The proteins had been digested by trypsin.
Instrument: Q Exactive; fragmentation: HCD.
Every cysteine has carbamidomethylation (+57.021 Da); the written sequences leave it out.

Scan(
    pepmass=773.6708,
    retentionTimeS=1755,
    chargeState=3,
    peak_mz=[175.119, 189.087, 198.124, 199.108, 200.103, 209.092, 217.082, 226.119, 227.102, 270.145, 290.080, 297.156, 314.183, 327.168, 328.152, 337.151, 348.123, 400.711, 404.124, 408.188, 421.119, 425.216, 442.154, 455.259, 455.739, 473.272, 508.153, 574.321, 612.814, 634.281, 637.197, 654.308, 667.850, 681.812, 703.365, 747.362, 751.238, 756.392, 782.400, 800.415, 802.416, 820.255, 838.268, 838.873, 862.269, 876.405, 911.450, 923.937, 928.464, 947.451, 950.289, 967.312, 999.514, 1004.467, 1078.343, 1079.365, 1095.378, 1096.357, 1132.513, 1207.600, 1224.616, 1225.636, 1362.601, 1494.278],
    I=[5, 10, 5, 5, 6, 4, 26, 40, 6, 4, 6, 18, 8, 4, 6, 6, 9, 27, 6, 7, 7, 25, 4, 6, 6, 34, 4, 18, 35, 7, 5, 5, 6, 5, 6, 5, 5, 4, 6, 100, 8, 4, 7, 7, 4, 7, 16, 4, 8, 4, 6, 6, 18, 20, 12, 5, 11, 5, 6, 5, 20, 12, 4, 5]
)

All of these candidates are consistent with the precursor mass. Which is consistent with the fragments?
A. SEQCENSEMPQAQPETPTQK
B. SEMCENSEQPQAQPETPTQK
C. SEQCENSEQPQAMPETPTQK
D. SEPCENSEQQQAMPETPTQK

Final answer: B, SEMCENSEQPQAQPETPTQK. b and y ions with a match: 11 for A, 16 for B, 6 for C and 6 for D.

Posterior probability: 99%
Fragment ions: 473.272 [y4] | 574.321 [y5] | 703.365 [y6] | 800.415 [y7] | 400.711 [y7++] | 999.514 [y9] | 1224.616 [y11] | 612.814 [y11++] | 217.082 [b2] | 348.123 [b3] | 508.153 [b4] | 637.197 [b5] | 751.238 [b6] | 838.268 [b7] | 967.312 [b8] | 1095.378 [b9] | 455.259 [y4-H2O] | 782.400 [y7-H2O] | 911.450 [y8-NH3] | 455.739 [y8-H2O++] | 1207.600 [y11-NH3] | 820.255 [b7-H2O] | 950.289 [b8-NH3] | 1078.343 [b9-NH3] | 189.087 [a2] | 198.124 [QP-CO internal] | 199.108 [TP internal] | 200.103 [QA internal] | 209.092 [PE-H2O internal] | 226.119 [QP internal] | 227.102 [PE internal] | 290.080 [CE internal] | 297.156 [PQA internal] | 327.168 [PTQ internal] | 328.152 [PET internal] | 404.124 [CEN internal] | 421.119 [EMC internal] | 425.216 [QPQA internal] | 654.308 [PETPTQ internal]